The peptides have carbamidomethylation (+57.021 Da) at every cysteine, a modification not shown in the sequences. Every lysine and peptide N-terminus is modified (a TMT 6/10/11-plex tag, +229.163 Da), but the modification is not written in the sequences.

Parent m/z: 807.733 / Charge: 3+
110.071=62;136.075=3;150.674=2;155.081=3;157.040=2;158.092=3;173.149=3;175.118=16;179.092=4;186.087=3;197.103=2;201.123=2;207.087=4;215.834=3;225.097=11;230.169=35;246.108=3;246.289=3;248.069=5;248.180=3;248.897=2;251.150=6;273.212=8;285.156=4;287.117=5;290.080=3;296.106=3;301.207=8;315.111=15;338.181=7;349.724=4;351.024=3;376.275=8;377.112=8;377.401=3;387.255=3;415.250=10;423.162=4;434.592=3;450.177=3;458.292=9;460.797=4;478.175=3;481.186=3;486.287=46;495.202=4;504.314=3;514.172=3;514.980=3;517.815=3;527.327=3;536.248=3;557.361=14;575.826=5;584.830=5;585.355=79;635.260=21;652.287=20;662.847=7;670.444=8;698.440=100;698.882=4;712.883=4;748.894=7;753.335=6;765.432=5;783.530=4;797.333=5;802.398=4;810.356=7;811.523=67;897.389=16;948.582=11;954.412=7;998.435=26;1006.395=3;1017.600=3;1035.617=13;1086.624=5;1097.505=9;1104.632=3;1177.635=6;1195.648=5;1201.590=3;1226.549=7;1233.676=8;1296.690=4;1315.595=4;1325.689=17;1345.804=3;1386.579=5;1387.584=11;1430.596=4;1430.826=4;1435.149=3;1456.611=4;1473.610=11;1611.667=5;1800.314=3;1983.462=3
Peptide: ANAVLLHSCEVTSGTPGCYR
Chance of being right: 99%
Also possible: none
Modified residues: only the fixed ones
Molecular formula: C99[13C]4H166N29[15N]O33S2
Calculated monoisotopic mass: 2420.1780 Da
Bond coverage: 17 of 19
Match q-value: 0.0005
Observed mass: 2420.177 Da
Explained peaks: Imm-H (110.071); Imm-Y (136.075); internal PG (155.081); y(1)-NH3 (158.092); y(1) (175.118); internal NA (186.087); internal HS-CO (197.103); internal VT (201.123); internal HS-H2O (207.087); internal HS (225.097); cleaved tag (230.169); internal TSG (246.108); internal SC (248.069); internal LH (251.150); a(1) (273.212); internal NAV (285.156); internal CE (290.080); b(1) (301.207); internal PGC (315.111); y(2) (338.181); internal SCE (377.112); a(2) (387.255); b(2) (415.250); a(3) (458.292); internal PGCY (478.175); y(3)-NH3 (481.186); b(3) (486.287); internal HSCE (514.172); a(4) (557.361); b(4) (585.355); y(5)-NH3 (635.260); y(5) (652.287); b(10) 2+ (662.847); a(5) (670.444); b(5) (698.440); y(6) (753.335); a(6) (783.530); y(7) (810.356); b(6) (811.523); y(8) (897.389); b(7) (948.582); y(9) (998.435); b(8)-H2O (1017.600); b(8) (1035.617); y(10) (1097.505); b(9)-H2O (1177.635); b(9) (1195.648); y(11) (1226.549); y(12) (1386.579); y(13) (1473.610)

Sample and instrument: Digestion enzyme: trypsin. Instrument: Orbitrap Fusion Lumos.